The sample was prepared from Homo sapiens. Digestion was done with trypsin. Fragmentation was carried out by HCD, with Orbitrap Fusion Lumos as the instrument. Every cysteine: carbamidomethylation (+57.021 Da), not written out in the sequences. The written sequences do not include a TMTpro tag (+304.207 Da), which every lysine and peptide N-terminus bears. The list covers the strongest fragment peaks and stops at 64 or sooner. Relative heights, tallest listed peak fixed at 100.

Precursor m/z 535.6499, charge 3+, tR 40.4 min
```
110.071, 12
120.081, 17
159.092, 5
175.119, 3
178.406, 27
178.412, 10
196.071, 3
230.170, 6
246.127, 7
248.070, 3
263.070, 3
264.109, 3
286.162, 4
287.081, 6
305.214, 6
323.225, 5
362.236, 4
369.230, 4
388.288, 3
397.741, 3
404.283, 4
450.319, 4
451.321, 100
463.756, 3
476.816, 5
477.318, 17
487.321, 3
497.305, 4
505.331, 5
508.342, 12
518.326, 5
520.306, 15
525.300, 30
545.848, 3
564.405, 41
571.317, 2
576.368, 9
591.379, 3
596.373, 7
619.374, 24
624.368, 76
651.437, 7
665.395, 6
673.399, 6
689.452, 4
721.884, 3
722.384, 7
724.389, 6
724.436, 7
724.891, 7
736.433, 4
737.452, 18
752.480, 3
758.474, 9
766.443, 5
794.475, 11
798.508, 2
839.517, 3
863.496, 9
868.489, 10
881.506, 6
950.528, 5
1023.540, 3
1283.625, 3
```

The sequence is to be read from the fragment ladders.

Neutral precursor mass: 1603.928 Da, from m/z 535.6499 at charge 3+.

y series | from C-terminus | start H2O + H+ (19.018):
y1 451.321: +432.303 = K(+304.21)
y2 564.405: +113.084 = L/I
y3 724.436: +160.031 = C(+57.02)
y5 868.489: +144.053 = possibly G + S (order not shown)
Last y ion to whole peptide (MH+): 736.45 = a gap (residues unknown)

From the N-terminus, the b series, with one proton (1.007) as its origin:
b1 362.236: +361.229 = G with the terminal +304.21
b2 525.300: +163.064 = Y
b3 624.368: +99.068 = V
b4 737.452: +113.084 = L/I
b5 794.475: +57.023 = G
b6 881.506: +87.031 = S
Subtract the last b ion from the whole peptide (MH+, less water): 705.42 = a gap (residues unknown)

matched_peptide = GYVIGSCIK; calculated_mass = 1603.925 Da. These steps cannot tell L from I.

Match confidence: almost certain
Assignments: 451.32: y1 +K | 564.41: y2 +I | 724.44: y3 +C | 868.49: y5 +GS | 362.24: b1 +G | 525.30: b2 +Y | 624.37: b3 +V | 737.45: b4 +I | 794.48: b5 +G | 881.51: b6 +S | 863.50: b6-H2O | 497.31: a2 | 596.37: a3 | 248.07: internal-SC | 305.21: intact tag